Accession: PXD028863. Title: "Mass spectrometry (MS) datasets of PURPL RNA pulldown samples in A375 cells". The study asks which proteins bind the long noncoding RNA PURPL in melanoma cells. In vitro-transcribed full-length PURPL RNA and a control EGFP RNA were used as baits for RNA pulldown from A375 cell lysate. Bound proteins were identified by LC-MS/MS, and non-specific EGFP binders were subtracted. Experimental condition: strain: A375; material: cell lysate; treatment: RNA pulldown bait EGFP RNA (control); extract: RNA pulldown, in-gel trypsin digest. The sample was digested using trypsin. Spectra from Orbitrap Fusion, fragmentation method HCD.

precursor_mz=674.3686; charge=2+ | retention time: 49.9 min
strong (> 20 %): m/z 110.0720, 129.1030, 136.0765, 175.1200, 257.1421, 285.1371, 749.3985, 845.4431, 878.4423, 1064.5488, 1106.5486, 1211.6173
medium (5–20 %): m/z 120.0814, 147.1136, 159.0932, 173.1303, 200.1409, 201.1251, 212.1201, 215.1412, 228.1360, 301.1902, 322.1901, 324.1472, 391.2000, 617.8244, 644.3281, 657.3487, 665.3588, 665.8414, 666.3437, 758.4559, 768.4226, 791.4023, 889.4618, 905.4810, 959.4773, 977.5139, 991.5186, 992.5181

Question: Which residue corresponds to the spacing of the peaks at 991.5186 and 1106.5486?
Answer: The distance between the peaks is 115.0300, which fits the residue mass of aspartate (D), 115.0269.

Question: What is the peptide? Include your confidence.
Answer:
  LKDSLFDLDGPK, 99%

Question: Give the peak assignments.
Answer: y1 at 147.11; y3 at 301.19; y6 at 644.33; y7 at 791.40; y9 at 991.52; y10 at 1106.55; y11(2+) at 617.82; y1-H2O at 129.10; precursor-H2O(2+) at 665.36; Imm-F at 120.08; y9 iso1 at 992.52
Probable second peptide in the scan: HFSVEGQLEFR (2+), giving y1 at 175.12; b2 at 285.14; y2 at 322.19; y6 at 749.40; y7 at 878.44; y8 at 977.51; y9 at 1064.55; y10 at 1211.62